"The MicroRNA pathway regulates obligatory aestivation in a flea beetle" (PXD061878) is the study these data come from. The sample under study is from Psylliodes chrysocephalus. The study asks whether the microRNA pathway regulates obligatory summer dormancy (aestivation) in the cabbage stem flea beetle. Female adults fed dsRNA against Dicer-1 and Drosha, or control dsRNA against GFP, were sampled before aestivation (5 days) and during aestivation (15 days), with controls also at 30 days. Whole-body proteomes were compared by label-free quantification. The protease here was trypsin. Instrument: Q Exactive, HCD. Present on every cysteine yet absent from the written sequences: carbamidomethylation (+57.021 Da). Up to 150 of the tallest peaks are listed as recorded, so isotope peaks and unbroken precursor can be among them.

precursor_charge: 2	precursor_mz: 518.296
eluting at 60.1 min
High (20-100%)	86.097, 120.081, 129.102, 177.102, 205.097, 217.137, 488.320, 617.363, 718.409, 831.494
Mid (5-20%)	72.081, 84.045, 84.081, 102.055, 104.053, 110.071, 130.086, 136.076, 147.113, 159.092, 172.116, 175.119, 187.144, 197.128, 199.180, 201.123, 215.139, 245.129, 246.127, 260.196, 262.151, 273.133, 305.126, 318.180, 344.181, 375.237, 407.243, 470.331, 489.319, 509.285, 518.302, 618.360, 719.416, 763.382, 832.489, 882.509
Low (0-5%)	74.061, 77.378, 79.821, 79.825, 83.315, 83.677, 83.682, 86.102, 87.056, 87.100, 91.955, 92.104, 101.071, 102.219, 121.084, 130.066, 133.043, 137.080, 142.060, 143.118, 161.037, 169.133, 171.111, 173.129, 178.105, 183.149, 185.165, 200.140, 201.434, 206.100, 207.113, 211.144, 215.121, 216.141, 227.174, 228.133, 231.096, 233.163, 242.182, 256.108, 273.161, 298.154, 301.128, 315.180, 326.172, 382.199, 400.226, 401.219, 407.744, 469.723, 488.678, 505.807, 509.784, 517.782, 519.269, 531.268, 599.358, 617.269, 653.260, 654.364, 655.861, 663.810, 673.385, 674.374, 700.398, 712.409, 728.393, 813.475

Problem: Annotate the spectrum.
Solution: 175.119 = y1 | 262.151 = y2 | 375.237 = y3 | 488.320 = y4 | 617.363 = y5 | 718.409 = y6 | 831.494 = y7 | 205.097 = b2 | 318.180 = b3 | 700.398 = y6-H2O | 813.475 = y7-H2O | 407.243 = y7-H2O^2+ | 401.219 = b4-H2O | 177.102 = a2 | 509.285 = precursor-H2O^2+ | 173.129 = internal IS-CO | 187.144 = internal LT-CO | 197.128 = internal LT-H2O | 199.180 = internal LI-CO | 201.123 = internal IS | 215.139 = internal LT | 227.174 = internal LI | 231.096 = internal TE | 326.172 = internal LTE-H2O | 344.181 = internal LTE | 74.061 = immonium T | 84.045 = immonium E-H2O | 86.097 = immonium L/I | 102.055 = immonium E | 120.081 = immonium F | 87.100 = immonium L/I 13C | 121.084 = immonium F 13C | 178.105 = a2 13C | 206.100 = b2 13C | 216.141 = internal LT 13C | 407.744 = y7-H2O^2+ 13C | 489.319 = y4 13C | 509.784 = precursor-H2O^2+ 13C | 618.360 = y5 13C | 719.416 = y6 13C

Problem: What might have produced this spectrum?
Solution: GFLTELISR
Probability: 99%

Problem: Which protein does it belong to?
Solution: Ubiquitin conjugation factor E4 B (PSYICH_LOCUS10568, A0A9P0CV37), residues 360 to 368.